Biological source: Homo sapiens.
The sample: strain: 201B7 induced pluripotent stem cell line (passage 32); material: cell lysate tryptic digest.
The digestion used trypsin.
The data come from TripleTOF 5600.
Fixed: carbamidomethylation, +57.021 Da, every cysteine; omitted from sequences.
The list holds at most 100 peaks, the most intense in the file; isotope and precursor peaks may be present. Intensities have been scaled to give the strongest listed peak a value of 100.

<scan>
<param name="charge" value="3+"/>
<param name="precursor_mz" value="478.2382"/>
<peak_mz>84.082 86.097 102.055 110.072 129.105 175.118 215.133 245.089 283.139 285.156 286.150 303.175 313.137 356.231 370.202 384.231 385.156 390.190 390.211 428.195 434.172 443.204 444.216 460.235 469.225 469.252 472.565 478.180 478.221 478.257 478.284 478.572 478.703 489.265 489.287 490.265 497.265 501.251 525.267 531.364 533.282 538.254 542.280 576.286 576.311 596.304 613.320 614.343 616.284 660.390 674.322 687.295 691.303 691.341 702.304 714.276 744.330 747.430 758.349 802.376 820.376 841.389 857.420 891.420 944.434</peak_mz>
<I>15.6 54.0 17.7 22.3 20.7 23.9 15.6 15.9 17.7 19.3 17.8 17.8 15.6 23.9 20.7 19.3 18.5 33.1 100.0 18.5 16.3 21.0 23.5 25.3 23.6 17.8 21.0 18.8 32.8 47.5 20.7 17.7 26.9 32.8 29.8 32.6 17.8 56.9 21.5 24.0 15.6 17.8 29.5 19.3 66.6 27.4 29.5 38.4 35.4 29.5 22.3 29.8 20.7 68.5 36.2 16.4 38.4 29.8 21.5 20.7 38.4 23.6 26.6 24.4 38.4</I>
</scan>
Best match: VANVSAAEDSVSQR
Reliability: very strong
PTMs: none
Calculated mass: 1431.6954 Da
Error: -1.8 ppm
Intensity explained: 36%
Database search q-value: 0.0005
Protein: Probable ATP-dependent RNA helicase DDX56 (DDX56, Q9NY93)
Position in protein: 115-128
Species: Homo sapiens
Precursor neutral mass: 1431.693 Da
Residues whose order the peaks leave open: V1-N3, S5-A6
Assigned peaks:
m/z 102.055: immonium E
m/z 175.118: y1
m/z 285.156: b3
m/z 286.150: y2-NH3
m/z 303.175: y2
m/z 356.231: a4
m/z 384.231: b4
m/z 390.211: y3
m/z 472.565: precursor-NH3(3+)
m/z 489.287: y4
m/z 525.267: b6-NH3
m/z 576.311: y5
m/z 596.304: b7-NH3
m/z 613.320: b7
m/z 674.322: y6-NH3
m/z 691.341: y6
m/z 802.376: y7-H2O
m/z 820.376: y7
m/z 891.420: y8
m/z 944.434: b10